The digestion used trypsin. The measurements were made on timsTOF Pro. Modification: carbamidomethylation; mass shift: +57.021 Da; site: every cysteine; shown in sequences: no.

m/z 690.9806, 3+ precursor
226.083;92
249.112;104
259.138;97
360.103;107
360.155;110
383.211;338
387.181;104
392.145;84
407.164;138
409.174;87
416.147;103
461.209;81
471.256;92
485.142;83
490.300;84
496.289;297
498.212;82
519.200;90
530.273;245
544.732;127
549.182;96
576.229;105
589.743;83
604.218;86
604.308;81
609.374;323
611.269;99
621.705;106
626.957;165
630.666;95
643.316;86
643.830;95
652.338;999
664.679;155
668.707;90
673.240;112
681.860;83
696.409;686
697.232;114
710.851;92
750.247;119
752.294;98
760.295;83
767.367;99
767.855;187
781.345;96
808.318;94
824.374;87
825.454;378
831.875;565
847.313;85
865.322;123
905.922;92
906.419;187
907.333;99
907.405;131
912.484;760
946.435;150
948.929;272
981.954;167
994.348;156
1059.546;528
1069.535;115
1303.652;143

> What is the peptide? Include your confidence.
SSSFEDDPFFSESILAHR
Chance of being right: 0.99

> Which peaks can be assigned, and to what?
y3 = 383.21, y4 = 496.29, y5 = 609.37, y6 = 696.41, y7 = 825.45, y8 = 912.48, y9 = 1059.55, y9(2+) = 530.27, y11 = 1303.65, y11(2+) = 652.34, y13(2+) = 767.37, y14(2+) = 831.88, b4 = 409.17, b8 = 865.32, b17(2+) = 948.93, y11-NH3(2+) = 643.83, b7-H2O = 750.25, b8-H2O = 847.31, int(EDD) = 360.10, int(DPF) = 360.16, int(FED) = 392.15

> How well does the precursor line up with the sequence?
The m/z calculates to 690.9850, so the error is -6.3 ppm.

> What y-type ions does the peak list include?
y3, y4, y5, y6, y7, y8, y9, y11, y13 and y14.